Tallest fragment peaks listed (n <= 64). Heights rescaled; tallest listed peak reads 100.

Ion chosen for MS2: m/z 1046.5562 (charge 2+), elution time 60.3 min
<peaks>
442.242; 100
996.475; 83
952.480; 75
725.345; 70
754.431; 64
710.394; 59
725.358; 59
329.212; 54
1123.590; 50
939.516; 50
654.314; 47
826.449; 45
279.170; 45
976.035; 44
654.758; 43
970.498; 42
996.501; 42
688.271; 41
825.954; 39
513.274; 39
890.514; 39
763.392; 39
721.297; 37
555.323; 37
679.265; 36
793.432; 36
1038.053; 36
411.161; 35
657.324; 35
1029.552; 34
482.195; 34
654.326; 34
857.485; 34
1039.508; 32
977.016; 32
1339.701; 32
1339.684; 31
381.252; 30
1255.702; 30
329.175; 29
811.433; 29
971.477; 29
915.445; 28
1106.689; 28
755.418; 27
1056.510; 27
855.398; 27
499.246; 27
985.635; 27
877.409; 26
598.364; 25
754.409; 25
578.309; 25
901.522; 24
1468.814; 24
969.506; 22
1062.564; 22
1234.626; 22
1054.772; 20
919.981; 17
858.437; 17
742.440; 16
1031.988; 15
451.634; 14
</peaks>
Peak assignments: no assignments
Likeliest peptide: unassigned
Neutral mass: 2091.098 Da

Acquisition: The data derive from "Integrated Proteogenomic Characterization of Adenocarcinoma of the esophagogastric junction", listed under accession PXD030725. This sample is of Homo sapiens origin. Conditions of this sample: material: esophagogastric junction tissue. Proteolysis: trypsin. The peptides were measured on autoflex.